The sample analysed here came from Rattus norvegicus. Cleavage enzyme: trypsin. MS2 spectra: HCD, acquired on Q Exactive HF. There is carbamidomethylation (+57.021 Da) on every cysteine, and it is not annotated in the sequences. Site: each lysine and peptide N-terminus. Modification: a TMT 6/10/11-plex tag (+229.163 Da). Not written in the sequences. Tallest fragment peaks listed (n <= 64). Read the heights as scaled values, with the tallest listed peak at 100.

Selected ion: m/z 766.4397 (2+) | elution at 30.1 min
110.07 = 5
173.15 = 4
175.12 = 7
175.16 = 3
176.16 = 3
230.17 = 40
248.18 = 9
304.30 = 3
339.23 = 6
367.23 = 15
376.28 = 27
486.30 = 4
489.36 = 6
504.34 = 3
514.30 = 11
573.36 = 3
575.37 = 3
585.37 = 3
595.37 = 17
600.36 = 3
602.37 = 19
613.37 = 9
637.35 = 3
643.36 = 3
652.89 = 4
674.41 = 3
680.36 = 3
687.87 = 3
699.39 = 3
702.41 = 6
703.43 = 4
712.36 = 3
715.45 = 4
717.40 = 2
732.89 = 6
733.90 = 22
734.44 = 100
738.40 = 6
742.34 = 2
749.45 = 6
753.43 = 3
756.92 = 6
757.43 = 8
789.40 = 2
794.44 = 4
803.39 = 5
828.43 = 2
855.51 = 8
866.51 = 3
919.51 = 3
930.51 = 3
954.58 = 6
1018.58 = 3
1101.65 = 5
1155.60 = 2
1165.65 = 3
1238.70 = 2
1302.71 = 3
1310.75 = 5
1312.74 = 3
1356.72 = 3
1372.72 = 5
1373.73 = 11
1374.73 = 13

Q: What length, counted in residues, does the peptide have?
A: It contains 9 residues.

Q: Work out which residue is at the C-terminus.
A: Lysine (K).

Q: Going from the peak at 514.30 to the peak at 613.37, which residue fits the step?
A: The difference is 99.07, which corresponds to valine (V), residue mass 99.07.

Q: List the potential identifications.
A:
- HFVGM(ox)LPEK 99%

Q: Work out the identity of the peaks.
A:
y1 +K	376.28
y3 +PE	602.37
y4 +L	715.45
y6 +GM(ox)	919.51
y7 +V	1018.58
y8 +F	1165.65
b1 +H	367.23
b2 +F	514.30
b3 +V	613.37
b6 +GM(ox)L	930.51
y6-CH4SO	855.51
y7-CH4SO	954.58
y8-CH4SO	1101.65
b5-CH4SO	753.43
b6-CH4SO	866.51
a1	339.23
a2	486.30
a3	585.37
precursor-CH4SO++	734.44
immonium H	110.07
tag ion	230.17

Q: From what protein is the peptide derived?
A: Destrin (Dstn, Q7M0E3), residues 70 to 78; the same sequence is also encoded elsewhere (other genes: 2).